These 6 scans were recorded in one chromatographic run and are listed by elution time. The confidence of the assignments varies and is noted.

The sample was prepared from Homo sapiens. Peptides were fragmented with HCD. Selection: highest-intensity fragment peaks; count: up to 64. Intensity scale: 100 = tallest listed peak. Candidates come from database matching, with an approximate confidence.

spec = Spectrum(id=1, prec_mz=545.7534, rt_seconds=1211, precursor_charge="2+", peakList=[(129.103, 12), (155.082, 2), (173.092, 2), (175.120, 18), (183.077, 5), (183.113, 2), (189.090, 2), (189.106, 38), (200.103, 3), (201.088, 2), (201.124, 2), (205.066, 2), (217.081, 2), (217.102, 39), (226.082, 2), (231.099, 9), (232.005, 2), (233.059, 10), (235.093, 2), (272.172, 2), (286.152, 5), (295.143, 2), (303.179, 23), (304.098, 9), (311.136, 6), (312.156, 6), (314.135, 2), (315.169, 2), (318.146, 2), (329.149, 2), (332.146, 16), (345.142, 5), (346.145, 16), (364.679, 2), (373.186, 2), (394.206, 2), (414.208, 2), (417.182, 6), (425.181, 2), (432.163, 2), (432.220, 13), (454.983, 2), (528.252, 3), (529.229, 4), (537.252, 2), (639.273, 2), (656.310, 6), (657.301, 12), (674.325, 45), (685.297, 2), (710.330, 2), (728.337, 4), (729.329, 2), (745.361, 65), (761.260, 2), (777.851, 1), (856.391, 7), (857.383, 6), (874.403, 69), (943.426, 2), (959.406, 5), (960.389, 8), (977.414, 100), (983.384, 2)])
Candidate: DTEAEIEQR
Confidence in the match: about even, 45%
Next best: other, about even, 55%
Precursor neutral mass: 1089.492 Da
Ion assignments: {"175.120": "y1", "189.090": "a2", "217.081": "b2", "286.152": "y2-NH3", "303.179": "y2", "364.679": "y6-NH3^2", "414.208": "y3-H2O", "432.220": "y3"}

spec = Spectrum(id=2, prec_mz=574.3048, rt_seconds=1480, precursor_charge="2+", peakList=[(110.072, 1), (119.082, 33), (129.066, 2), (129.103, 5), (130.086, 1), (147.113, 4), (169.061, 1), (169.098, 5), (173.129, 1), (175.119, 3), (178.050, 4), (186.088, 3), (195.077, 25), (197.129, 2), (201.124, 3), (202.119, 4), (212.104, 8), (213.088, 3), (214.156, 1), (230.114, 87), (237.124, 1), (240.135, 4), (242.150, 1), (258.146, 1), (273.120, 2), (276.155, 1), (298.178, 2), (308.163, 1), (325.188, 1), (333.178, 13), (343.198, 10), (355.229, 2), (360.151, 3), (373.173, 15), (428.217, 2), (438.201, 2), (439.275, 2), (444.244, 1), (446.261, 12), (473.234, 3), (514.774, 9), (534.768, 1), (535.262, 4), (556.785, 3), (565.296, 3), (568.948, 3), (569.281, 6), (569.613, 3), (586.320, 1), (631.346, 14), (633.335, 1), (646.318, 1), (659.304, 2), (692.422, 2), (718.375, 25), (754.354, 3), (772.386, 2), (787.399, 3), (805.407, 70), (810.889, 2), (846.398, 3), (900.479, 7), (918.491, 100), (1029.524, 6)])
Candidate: TQLSSGQLGEK
Confidence in the match: almost certain, 99%
PTMs: none | Elemental formula: C47H82N14O19 | Theoretical neutral mass: 1146.5881 Da | Matched intensity: 73% | Bond coverage: 8 of 10 | Taxon: Homo sapiens | Precursor neutral mass: 1146.595 Da
Ion assignments: {"129.103": "y1-H2O", "130.086": "y1-NH3", "147.113": "y1", "173.129": "internal-LS-CO", "186.088": "internal-GQ", "201.124": "internal-LS", "202.119": "a2", "212.104": "b2-H2O", "213.088": "b2-NH3", "214.156": "internal-QL-CO", "230.114": "b2", "242.150": "internal-QL", "258.146": "y2-H2O", "273.120": "internal-SGQ", "276.155": "y2", "325.188": "b3-H2O", "333.178": "y3", "343.198": "b3", "360.151": "internal-SSGQ", "428.217": "internal-QLGE", "446.261": "y4", "514.774": "y10-H2O^2", "565.296": "parent-H2O^2", "631.346": "y6", "718.375": "y7", "787.399": "y8-H2O", "805.407": "y8", "900.479": "y9-H2O", "918.491": "y9", "1029.524": "y10-NH3"}

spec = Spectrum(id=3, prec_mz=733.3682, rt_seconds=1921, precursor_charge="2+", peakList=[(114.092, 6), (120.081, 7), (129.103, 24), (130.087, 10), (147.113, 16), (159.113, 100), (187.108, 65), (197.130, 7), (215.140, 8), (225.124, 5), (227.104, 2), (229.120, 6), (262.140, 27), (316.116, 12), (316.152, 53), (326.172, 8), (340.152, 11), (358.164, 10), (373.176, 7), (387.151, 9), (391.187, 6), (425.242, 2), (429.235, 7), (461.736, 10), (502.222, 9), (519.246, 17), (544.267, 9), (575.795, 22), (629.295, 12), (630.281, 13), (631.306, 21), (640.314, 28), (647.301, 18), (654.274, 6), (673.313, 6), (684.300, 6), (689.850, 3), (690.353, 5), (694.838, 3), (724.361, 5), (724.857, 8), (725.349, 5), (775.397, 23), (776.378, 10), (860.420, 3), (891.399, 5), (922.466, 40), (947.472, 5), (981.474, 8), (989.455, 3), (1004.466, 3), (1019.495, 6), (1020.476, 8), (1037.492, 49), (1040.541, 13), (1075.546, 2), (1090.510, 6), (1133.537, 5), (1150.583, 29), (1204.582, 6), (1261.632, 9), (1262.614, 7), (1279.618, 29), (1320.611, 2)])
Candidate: SVELDFKQQEDK
Confidence in the match: almost certain, 99%
PTMs: none | Elemental formula: C63H100N16O24 | Theoretical neutral mass: 1464.7096 Da | Matched intensity: 81% | Bond coverage: 11 of 11 | Taxon: Homo sapiens | Precursor neutral mass: 1464.722 Da
Ion assignments: {"120.081": "F immonium", "129.103": "y1-H2O", "130.087": "y1-NH3", "147.113": "y1", "159.113": "a2", "187.108": "b2", "229.120": "internal-VE", "262.140": "y2", "316.152": "b3", "340.152": "internal-ELD-H2O", "358.164": "internal-ELD", "373.176": "y3-H2O", "391.187": "y3", "429.235": "b4", "461.736": "y7^2", "502.222": "y4-NH3", "519.246": "y4", "544.267": "b5", "575.795": "y9^2", "629.295": "y5-H2O", "630.281": "y5-NH3", "631.306": "y10-H2O^2", "640.314": "y10^2", "647.301": "y5", "689.850": "y11^2", "690.353": "y11^2 iso1", "724.361": "parent-H2O^2", "724.857": "parent-NH3^2", "775.397": "y6", "922.466": "y7", "1020.476": "y8-NH3", "1037.492": "y8", "1075.546": "b9", "1150.583": "y9", "1204.582": "b10", "1279.618": "y10"}

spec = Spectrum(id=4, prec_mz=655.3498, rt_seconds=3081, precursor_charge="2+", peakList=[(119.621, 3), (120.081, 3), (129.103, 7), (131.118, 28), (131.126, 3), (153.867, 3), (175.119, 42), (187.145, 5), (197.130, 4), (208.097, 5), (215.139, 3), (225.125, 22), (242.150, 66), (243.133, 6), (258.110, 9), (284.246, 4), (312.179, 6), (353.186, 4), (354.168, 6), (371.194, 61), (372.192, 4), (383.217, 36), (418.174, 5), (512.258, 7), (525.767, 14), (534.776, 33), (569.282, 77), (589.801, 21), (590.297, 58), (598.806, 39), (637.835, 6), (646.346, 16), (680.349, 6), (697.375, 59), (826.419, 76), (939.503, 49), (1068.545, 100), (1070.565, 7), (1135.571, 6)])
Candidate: IQELEKGEAHR
Confidence in the match: almost certain, 99%
PTMs: none | Elemental formula: C55H92N18O19 | Theoretical neutral mass: 1308.6786 Da | Matched intensity: 90% | Bond coverage: 10 of 10 | Taxon: Homo sapiens | Precursor neutral mass: 1308.685 Da
Ion assignments: {"175.119": "y1", "215.139": "internal-EL-CO", "225.125": "b2-NH3", "242.150": "b2", "243.133": "internal-EL", "258.110": "internal-QE", "312.179": "y2", "353.186": "b3-H2O", "354.168": "b3-NH3", "371.194": "b3", "383.217": "y3", "512.258": "y4", "525.767": "y9-H2O^2", "534.776": "y9^2", "569.282": "y5", "589.801": "y10-H2O^2", "590.297": "y10-NH3^2", "598.806": "y10^2", "646.346": "parent-H2O^2", "680.349": "y6-NH3", "697.375": "y6", "826.419": "y7", "939.503": "y8", "1068.545": "y9", "1135.571": "b10"}

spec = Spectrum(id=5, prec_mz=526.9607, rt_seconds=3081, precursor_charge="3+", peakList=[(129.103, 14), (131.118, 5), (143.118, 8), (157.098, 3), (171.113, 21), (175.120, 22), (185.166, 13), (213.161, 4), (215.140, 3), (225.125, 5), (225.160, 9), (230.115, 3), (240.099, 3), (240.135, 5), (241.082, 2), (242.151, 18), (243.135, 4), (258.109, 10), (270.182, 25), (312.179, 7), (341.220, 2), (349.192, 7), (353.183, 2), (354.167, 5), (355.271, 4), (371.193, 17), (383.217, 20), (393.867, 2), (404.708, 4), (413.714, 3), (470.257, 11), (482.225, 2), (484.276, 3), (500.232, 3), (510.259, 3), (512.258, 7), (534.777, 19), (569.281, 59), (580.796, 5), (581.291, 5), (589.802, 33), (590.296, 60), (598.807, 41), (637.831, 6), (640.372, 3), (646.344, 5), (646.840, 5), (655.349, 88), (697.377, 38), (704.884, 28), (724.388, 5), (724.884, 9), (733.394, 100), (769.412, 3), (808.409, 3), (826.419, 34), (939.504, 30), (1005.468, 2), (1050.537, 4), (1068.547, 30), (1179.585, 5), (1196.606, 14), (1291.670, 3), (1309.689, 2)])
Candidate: LGVIQELEKGEAHR
Confidence in the match: almost certain, 99%
PTMs: none | Elemental formula: C68H115N21O22 | Theoretical neutral mass: 1577.8526 Da | Matched intensity: 93% | Bond coverage: 13 of 13 | Taxon: Homo sapiens | Precursor neutral mass: 1577.860 Da
Ion assignments: {"129.103": "internal-GV-CO", "143.118": "a2", "157.098": "internal-GV", "171.113": "b2", "175.120": "y1", "185.166": "internal-VI-CO", "213.161": "internal-VI", "215.140": "internal-EL-CO", "225.125": "internal-EL-H2O", "230.115": "internal-QE-CO", "240.099": "internal-QE-H2O", "242.151": "internal-IQ", "243.135": "internal-EL", "258.109": "internal-QE", "270.182": "b3", "312.179": "y2", "341.220": "internal-VIQ", "349.192": "y6^2", "353.183": "internal-IQE-H2O", "371.193": "internal-IQE", "383.217": "y3", "404.708": "y7-H2O^2", "413.714": "y7^2", "470.257": "y8^2", "484.276": "internal-IQEL", "512.258": "y4", "534.777": "y9^2", "569.281": "y5", "589.802": "y10-H2O^2", "590.296": "y10-NH3^2", "598.807": "y10^2", "640.372": "b6", "646.344": "y11-H2O^2", "646.840": "y11-NH3^2", "655.349": "y11^2", "697.377": "y6", "704.884": "y12^2", "724.388": "y13-H2O^2", "724.884": "y13-NH3^2", "733.394": "y13^2", "808.409": "y7-H2O", "826.419": "y7", "939.504": "y8", "1050.537": "y9-H2O", "1068.547": "y9", "1179.585": "y10-NH3", "1196.606": "y10", "1291.670": "y11-H2O", "1309.689": "y11"}

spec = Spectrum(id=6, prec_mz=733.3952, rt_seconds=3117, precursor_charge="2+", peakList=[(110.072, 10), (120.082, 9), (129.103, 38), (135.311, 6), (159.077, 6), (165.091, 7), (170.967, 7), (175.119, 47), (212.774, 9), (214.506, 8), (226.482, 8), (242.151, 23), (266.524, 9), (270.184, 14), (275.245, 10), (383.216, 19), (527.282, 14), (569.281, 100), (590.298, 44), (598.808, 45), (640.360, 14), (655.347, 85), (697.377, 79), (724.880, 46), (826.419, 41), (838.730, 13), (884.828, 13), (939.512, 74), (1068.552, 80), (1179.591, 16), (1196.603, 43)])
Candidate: GVIQELEKGEAHR
Confidence in the match: almost certain, 99%
PTMs: none | Elemental formula: C62H104N20O21 | Theoretical neutral mass: 1464.7685 Da | Matched intensity: 89% | Bond coverage: 9 of 12 | Taxon: Homo sapiens | Precursor neutral mass: 1464.776 Da
Ion assignments: {"110.072": "H immonium", "129.103": "a2", "175.119": "y1", "242.151": "internal-IQ", "270.184": "b3", "383.216": "y3", "527.282": "b5", "569.281": "y5", "590.298": "y10-NH3^2", "598.808": "y10^2", "640.360": "b6", "655.347": "y11^2", "697.377": "y6", "724.880": "parent-NH3^2", "826.419": "y7", "939.512": "y8", "1068.552": "y9", "1179.591": "y10-NH3", "1196.603": "y10"}